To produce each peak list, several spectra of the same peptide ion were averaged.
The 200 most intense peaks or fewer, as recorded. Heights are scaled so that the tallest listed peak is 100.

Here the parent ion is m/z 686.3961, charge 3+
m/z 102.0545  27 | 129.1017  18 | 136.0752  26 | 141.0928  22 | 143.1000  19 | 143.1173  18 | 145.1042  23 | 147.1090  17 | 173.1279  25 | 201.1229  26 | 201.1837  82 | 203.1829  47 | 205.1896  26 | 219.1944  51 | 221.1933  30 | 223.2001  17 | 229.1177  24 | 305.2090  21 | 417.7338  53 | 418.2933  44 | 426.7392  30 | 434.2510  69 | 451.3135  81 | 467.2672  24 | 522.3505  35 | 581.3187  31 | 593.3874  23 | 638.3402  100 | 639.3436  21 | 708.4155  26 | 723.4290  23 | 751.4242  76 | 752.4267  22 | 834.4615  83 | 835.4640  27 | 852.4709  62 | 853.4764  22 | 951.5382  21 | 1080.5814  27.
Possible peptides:
1. (itraq8)-EFGITVEAVVDAAK(itraq8) [near certain]
Mods: an iTRAQ 8-plex tag on the N-terminus and an iTRAQ 8-plex tag on K14; Formula: C79[13C]14H153N21[15N]2O28; Protein match: Transketolase-1, chloroplastic (TKL-1, Q8RWV0); Residues: 725-738; Species: Arabidopsis thaliana; Residues whose order the peaks leave open: A8-V10
Matched peaks:
ion	m/z
imm E	102.05
int(TV-28)	173.13
int(TV)	201.12
int(VE)	229.12
intact tag	305.21
b1	434.25
y1	451.31
y2	522.35
b2	581.32
y3	593.39
b3	638.34
b3 isotope	639.34
y4	708.42
a4	723.43
b4	751.42
b4 isotope	752.43
b5-18	834.46
b5-18 isotope	835.46
b5	852.47
b5 isotope	853.48
b6	951.54
b7	1080.58

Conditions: The origin of the sample is Arabidopsis thaliana. Precursor fragmentation: HCD.